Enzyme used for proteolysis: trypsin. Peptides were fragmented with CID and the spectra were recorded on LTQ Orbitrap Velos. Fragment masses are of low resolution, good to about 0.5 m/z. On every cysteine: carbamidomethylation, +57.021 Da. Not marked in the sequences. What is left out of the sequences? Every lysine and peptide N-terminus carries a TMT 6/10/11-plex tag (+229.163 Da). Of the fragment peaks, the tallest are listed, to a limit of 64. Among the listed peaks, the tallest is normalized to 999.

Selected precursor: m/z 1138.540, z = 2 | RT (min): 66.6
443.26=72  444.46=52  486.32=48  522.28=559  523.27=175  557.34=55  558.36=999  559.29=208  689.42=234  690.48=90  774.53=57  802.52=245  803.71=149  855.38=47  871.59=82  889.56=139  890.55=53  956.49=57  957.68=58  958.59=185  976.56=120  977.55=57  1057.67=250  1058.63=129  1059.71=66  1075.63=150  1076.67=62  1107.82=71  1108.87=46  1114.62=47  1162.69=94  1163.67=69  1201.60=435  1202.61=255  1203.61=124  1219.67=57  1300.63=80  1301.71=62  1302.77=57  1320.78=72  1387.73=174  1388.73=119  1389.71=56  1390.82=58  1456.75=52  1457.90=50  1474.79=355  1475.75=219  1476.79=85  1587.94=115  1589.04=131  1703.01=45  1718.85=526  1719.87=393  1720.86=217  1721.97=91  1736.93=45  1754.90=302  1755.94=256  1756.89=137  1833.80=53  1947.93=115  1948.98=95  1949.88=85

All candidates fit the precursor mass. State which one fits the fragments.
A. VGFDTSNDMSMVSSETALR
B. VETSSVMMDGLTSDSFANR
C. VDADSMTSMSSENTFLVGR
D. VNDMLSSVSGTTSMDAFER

Selected: D, VNDMLSSVSGTTSMDAFER. Matched b and y ions stand at 1 for A, 2 for B, 2 for C and 25 for D.

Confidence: confident
What each peak is: [(558.36, "b3"), (522.28, "y4"), (1718.85, "y16"), (1201.60, "y11"), (1719.87, "y16 M+1"), (1474.79, "y14"), (1754.90, "b15"), (1755.94, "b15 M+1"), (1202.61, "y11 M+1"), (1057.67, "b8-H2O"), (802.52, "b5"), (689.42, "b4"), (1475.75, "y14 M+1"), (559.29, "b3 M+1"), (958.59, "b7-H2O"), (523.27, "y4 M+1"), (1387.73, "y13"), (1075.63, "b8"), (803.71, "b5 M+1"), (889.56, "b6"), (1589.04, "y15 M+1"), (976.56, "b7"), (1388.73, "y13 M+1"), (1587.94, "y15"), (1947.93, "y18"), (1948.98, "y18 M+1"), (1162.69, "b9"), (690.48, "b4 M+1"), (871.59, "b6-H2O"), (1300.63, "y12"), (443.26, "b2"), (1320.78, "b11"), (1163.67, "b9 M+1"), (1301.71, "y12 M+1"), (1076.67, "b8 M+1"), (1219.67, "b10"), (956.49, "y8"), (977.55, "b7 M+1"), (774.53, "a5"), (890.55, "b6 M+1"), (1833.80, "y17"), (1456.75, "y14-H2O"), (1457.90, "y14-H2O M+1"), (1114.62, "y10"), (855.38, "y7"), (1736.93, "b15-H2O")]